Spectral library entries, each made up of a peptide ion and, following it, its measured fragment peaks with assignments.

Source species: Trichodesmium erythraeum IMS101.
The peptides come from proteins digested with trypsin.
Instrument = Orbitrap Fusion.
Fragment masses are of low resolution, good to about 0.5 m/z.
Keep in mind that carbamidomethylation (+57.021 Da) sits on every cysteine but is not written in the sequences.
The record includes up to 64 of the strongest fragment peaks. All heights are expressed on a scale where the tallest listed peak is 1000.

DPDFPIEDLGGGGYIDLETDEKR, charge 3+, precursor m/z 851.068
136.1 ... 209 immonium Y
175.1 ... 172 y1
183.2 ... 178
185.1 ... 130 a2
211.2 ... 88
213.1 ... 211 b2
235.0 ... 111
268.0 ... 105
272.1 ... 87
303.2 ... 118 y2
310.1 ... 148 b3-H2O
328.1 ... 1000 b3
329.1 ... 229
340.2 ... 147
358.1 ... 96
360.1 ... 84
431.2 ... 88
432.2 ... 313 y3
447.2 ... 294 a4 or y11^3
455.2 ... 428
456.2 ... 158
460.2 ... 84
475.2 ... 208 b4
476.2 ... 110
488.3 ... 95
540.2 ... 118
541.3 ... 113
601.3 ... 128
602.4 ... 172
648.4 ... 297 y5
684.2 ... 100
718.4 ... 102
728.3 ... 90
742.3 ... 137 y20^3
756.4 ... 91
759.3 ... 94
775.3 ... 111
777.3 ... 413 y6
778.3 ... 130 y6 M+1
787.4 ... 119
796.3 ... 86 b7-H2O
812.4 ... 119 y15^2
817.1 ... 92
890.5 ... 355 y7
891.4 ... 170 y7 M+1
915.6 ... 85
960.4 ... 89
988.3 ... 92
1005.4 ... 447 y8
1006.4 ... 375
1007.4 ... 105
1030.4 ... 148
1039.4 ... 211 y19^2
1040.0 ... 101
1118.5 ... 233 y9
1119.5 ... 161 y9 M+1
1120.5 ... 86
1176.6 ... 115
1264.4 ... 98
1396.6 ... 86
1453.6 ... 90
1509.7 ... 220 y14
1510.7 ... 289
1511.6 ... 110
Assignment confidence: very high, 99%

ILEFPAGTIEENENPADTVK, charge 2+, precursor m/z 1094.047
171.2 ... 162
199.1 ... 615 a2
226.8 ... 135
227.2 ... 1000 b2
228.2 ... 278
231.1 ... 246
243.1 ... 170
284.1 ... 181
327.1 ... 242
328.2 ... 183
338.1 ... 172 b3-H2O
341.1 ... 346
345.1 ... 213
355.2 ... 138
356.2 ... 714 b3
357.2 ... 183 b3 M+1
367.2 ... 153
388.2 ... 238
390.2 ... 169
422.2 ... 152
440.2 ... 138
456.1 ... 143
462.2 ... 240 y4
503.2 ... 149 b4
536.2 ... 130
623.2 ... 175 y11^2
630.4 ... 689 y6
631.4 ... 154 y6 M+1
672.4 ... 147
698.4 ... 149
703.3 ... 161
704.0 ... 149
744.3 ... 266 y7
771.3 ... 137
783.8 ... 135
800.4 ... 206
810.2 ... 214
829.3 ... 134 b8
843.0 ... 159 y16^2
843.4 ... 131
873.4 ... 157 y8
897.4 ... 150
900.5 ... 165
941.4 ... 164
987.4 ... 200 y9
1010.3 ... 127
1055.4 ... 139
1056.3 ... 131
1098.4 ... 147
1116.5 ... 342 y10
1117.5 ... 190 y10 M+1
1143.4 ... 142
1144.5 ... 265
1145.5 ... 128
1146.4 ... 169
1149.3 ... 131
1227.4 ... 137
1245.5 ... 283 y11
1246.5 ... 322
1272.8 ... 158
1460.7 ... 178
1516.5 ... 128 y14
1684.8 ... 288 y16
1685.7 ... 236 y16 M+1
Assignment confidence: very high, 99%

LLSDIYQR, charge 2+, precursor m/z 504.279
129.2 ... 31
136.1 ... 80 immonium Y
137.0 ... 21
145.1 ... 31
147.1 ... 25
155.0 ... 22
157.1 ... 26 y1-H2O
158.1 ... 22
171.1 ... 23
173.1 ... 24
175.0 ... 141 y1
186.1 ... 23
199.2 ... 421 a2
200.3 ... 63
201.1 ... 31
204.1 ... 44
226.1 ... 24
227.2 ... 121 b2
286.2 ... 63
292.1 ... 36
298.1 ... 23
301.2 ... 94
303.2 ... 34 y2
304.1 ... 26
314.1 ... 19 b3
316.1 ... 61
403.0 ... 36
405.2 ... 27
412.2 ... 39
415.1 ... 19
417.1 ... 20
430.2 ... 23
432.1 ... 38
434.1 ... 19
445.0 ... 64
449.2 ... 58 y3-NH3
450.2 ... 22 y3-NH3 M+1
462.1 ... 60
466.2 ... 137 y3
467.2 ... 33 y3 M+1
474.1 ... 21
479.2 ... 21
513.2 ... 28
562.3 ... 19 y4-NH3
570.2 ... 41
571.3 ... 77
572.3 ... 40
579.3 ... 458 y4
580.3 ... 146 y4 M+1
604.1 ... 23
634.3 ... 36
694.3 ... 115 y5
695.3 ... 59 y5 M+1
763.3 ... 28 y6-H2O
764.3 ... 48 y6-NH3
781.3 ... 1000 y6
782.3 ... 446 y6 M+1
783.4 ... 47
791.3 ... 51
792.4 ... 22
876.4 ... 21 y7-H2O
877.4 ... 19
894.4 ... 164 y7
895.4 ... 76 y7 M+1
Assignment confidence: very high, 99%

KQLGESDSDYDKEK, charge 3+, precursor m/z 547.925
129.1 ... 891
136.1 ... 524 immonium Y
240.1 ... 461
276.1 ... 414 y2
341.6 ... 500
344.9 ... 310
350.7 ... 307
352.8 ... 352
365.0 ... 327
367.9 ... 320
368.8 ... 343
370.1 ... 402 b3
387.0 ... 417
394.9 ... 355
398.9 ... 449
404.2 ... 709 y3
404.8 ... 491
407.8 ... 344
408.9 ... 356
410.8 ... 347
411.8 ... 352
415.8 ... 484
423.9 ... 334
425.3 ... 330
425.8 ... 326
427.0 ... 478
427.8 ... 513
428.9 ... 468
431.0 ... 386
431.8 ... 481
432.9 ... 563
433.7 ... 493
434.9 ... 333
435.4 ... 334
435.8 ... 333
437.8 ... 385
439.8 ... 500
440.7 ... 330
441.8 ... 389
442.6 ... 524
443.2 ... 612 y7^2
445.1 ... 409
445.7 ... 362
446.8 ... 336
447.9 ... 321
449.7 ... 469
450.8 ... 317
451.8 ... 396
452.9 ... 437
470.8 ... 398
484.8 ... 493
493.8 ... 354
512.2 ... 319
519.2 ... 1000 y4
528.8 ... 462
530.9 ... 332
536.2 ... 364
543.7 ... 322 y9^2
556.2 ... 345 b5
637.2 ... 312 y11^2
682.3 ... 762 y5
758.3 ... 496 b7
797.3 ... 620 y6
884.4 ... 885 y7
Assignment confidence: very high, 99%

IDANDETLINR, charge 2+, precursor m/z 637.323
136.1 ... 117
159.1 ... 87
175.1 ... 318 y1
183.1 ... 88
185.1 ... 84
187.1 ... 130
201.1 ... 344 a2
203.1 ... 159
223.1 ... 109
229.1 ... 463 b2
230.1 ... 210
272.1 ... 168 a3 or y2-NH3
284.1 ... 332
288.1 ... 98
289.1 ... 179 y2
303.1 ... 117
312.1 ... 129
322.1 ... 97
371.1 ... 233
389.2 ... 86
402.2 ... 300 y3
411.2 ... 197
417.2 ... 107
489.1 ... 82
510.3 ... 184
511.2 ... 108
515.3 ... 326 y4
516.3 ... 151 y4 M+1
572.3 ... 140
573.3 ... 129
574.2 ... 107
581.3 ... 392
582.3 ... 145
616.4 ... 466 y5
617.4 ... 272
652.4 ... 700
653.4 ... 207
672.3 ... 90
723.4 ... 1000
724.4 ... 418
727.3 ... 89
745.4 ... 419 y6
746.4 ... 213 y6 M+1
747.3 ... 88
756.4 ... 130
774.4 ... 127
775.4 ... 109
844.4 ... 82 a8
860.4 ... 325 y7
861.4 ... 258
872.5 ... 85 b8
886.4 ... 519
887.4 ... 253
888.5 ... 121
958.4 ... 171
973.5 ... 812
974.4 ... 623 y8
975.5 ... 251 y8 M+1
976.5 ... 86
1045.5 ... 335 y9
1046.5 ... 448
1143.5 ... 90 y10-NH3
1160.5 ... 257 y10
1161.4 ... 271
Assignment confidence: very high, 99%

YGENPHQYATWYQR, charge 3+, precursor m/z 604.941
135.8 ... 85
136.1 ... 1000 immonium Y
137.1 ... 88
147.1 ... 72
175.1 ... 125 y1
207.1 ... 69
221.2 ... 156 b2
226.1 ... 97
231.1 ... 89
235.1 ... 185
249.2 ... 135
303.1 ... 68 y2
304.2 ... 86
363.2 ... 122
432.2 ... 95
449.2 ... 73 y3-NH3
466.2 ... 185 y3
507.2 ... 65
532.3 ... 65
535.2 ... 99
552.2 ... 80
560.2 ... 125
590.8 ... 81
591.3 ... 69
609.2 ... 96
609.7 ... 72
615.3 ... 81
618.3 ... 68
626.7 ... 193 y9^2
627.2 ... 158
631.8 ... 63
632.3 ... 81
652.3 ... 245 y4
653.3 ... 78 y4 M+1
663.3 ... 68
675.2 ... 84 y10^2
675.7 ... 75
712.4 ... 108
715.2 ... 75
719.3 ... 77
738.2 ... 67
753.3 ... 252 y5
754.3 ... 92 y5 M+1
762.3 ... 104
793.4 ... 68
808.4 ... 80
816.9 ... 86 y13-NH3^2 or y13-H2O^2
824.4 ... 237 y6
825.3 ... 280 y13^2
825.8 ... 157
826.3 ... 122
863.3 ... 174
932.4 ... 131
933.4 ... 78
949.4 ... 109
962.4 ... 94
987.4 ... 494 y7
988.4 ... 250 y7 M+1
1098.4 ... 69 y8-NH3
1115.5 ... 433 y8
1116.5 ... 281 y8 M+1
1252.5 ... 72 y9
1253.5 ... 63 y9 M+1
1349.5 ... 78 y10
Assignment confidence: very high, 99%